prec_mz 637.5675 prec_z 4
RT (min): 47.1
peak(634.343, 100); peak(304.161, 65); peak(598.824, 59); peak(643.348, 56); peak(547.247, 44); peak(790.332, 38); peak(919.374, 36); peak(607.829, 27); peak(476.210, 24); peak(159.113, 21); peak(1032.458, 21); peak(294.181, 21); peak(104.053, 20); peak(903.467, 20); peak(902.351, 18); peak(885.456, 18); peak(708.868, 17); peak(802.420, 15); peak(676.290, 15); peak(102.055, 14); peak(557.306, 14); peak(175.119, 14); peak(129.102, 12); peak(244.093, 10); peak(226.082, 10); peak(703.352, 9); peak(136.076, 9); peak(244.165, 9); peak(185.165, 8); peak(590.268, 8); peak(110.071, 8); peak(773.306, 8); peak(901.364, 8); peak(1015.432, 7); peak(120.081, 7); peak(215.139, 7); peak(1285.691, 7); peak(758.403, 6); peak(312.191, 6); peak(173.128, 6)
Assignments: 175.119 [y1+ +R], 304.161 [y2+ +E], 476.210 [y4+ +GD], 547.247 [y5+ +A], 676.290 [y6+ +E], 790.332 [y7+ +N], 919.374 [y8+ +E], 1032.458 [y9+ +I], 590.268 [b5+], 703.352 [b6+ +I], 802.420 [b7+ +V], 903.467 [b8+ +T], 557.306 [b10++ +PL], 607.829 [b11++ +T], 1285.691 [b12+ +A], 643.348 [b12++], 708.868 [b13++ +M], 758.403 [b14++ +V], 773.306 [y7-NH3+], 901.364 [y8-H2O+], 902.351 [y8-NH3+], 1015.432 [y9-NH3+], 885.456 [b8-H2O+], 598.824 [b11-H2O++], 634.343 [b12-H2O++], 173.128 [a2+], 215.139 [int LT], 226.082 [int EN-H2O], 244.093 [int EN], 294.181 [int TPL-H2O], 312.191 [int TPL], 102.055 [imm. E], 104.053 [imm. M], 110.071 [imm. H]
Peptide matches: {"SLDHHIVTPLTAMVIENEAGDER": 0.99}
Modified residues: none | Molecular formula: C108H175N31O38S | Monoisotopic mass: 2546.2435 Da | Explained intensity: 92% | Backbone bonds with an ion: 16 of 22 | Neutral mass: 2546.241 Da | Peptide ends: one end was not made by the enzyme | Stretches of unproven order: S1-H5, P9-L10, G20-D21

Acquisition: Proteolysis was carried out with trypsin. The data come from Q Exactive HF-X.